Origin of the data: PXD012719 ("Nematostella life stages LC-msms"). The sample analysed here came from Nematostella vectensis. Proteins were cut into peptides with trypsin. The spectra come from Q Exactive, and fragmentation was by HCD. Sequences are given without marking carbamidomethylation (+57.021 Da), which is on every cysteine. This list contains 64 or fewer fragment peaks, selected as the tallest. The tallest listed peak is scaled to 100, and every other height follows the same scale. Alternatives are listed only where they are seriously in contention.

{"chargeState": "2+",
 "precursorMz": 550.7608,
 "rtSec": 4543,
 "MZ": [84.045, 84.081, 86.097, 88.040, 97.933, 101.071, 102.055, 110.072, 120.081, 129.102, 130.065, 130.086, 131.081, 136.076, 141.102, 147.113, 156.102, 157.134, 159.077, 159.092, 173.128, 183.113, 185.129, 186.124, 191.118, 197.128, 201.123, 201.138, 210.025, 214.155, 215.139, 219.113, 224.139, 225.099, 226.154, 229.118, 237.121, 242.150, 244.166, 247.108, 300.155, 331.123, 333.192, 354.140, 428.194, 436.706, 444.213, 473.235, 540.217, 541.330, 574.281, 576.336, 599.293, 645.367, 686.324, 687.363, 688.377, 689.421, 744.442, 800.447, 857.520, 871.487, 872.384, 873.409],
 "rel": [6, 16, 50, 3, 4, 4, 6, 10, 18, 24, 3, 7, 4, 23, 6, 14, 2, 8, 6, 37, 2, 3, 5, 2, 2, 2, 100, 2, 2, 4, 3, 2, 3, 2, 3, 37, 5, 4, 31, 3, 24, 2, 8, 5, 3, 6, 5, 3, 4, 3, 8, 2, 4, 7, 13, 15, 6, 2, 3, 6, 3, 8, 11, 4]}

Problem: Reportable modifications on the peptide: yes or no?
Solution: No modification to report.

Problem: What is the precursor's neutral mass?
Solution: That works out to 1099.507 Da: (m/z − 1.00728) × 2.

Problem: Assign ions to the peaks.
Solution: 147.113 y1, 333.192 y2, 599.293 y4, 686.324 y5, 436.706 y6^2, 229.118 b2, 129.102 y1-H2O, 130.086 y1-NH3, 428.194 y6-NH3^2, 88.040 a1, 201.123 a2, 225.099 internal-SH, 354.140 internal-SHE, 540.217 internal-WSHE, 84.045 E-H2O immonium, 84.081 K-NH3 immonium, 86.097 L/I immonium, 102.055 E immonium, 110.072 H immonium, 159.092 W immonium

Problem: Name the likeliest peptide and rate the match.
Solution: DLWSHEWK
Assignment confidence: confident, 99%

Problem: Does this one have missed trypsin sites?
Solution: Missed sites: 0.

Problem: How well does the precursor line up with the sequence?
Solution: With a calculated m/z of 550.7616, the error comes to -1.5 ppm.

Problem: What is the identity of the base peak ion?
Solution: m/z: 201.123 | Ion: a2 | Description: the first 2 residues (DL), charge 1+, minus CO

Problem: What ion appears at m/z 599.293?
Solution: m/z 599.293 is y4: the last 4 residues (HEWK), charge 1+.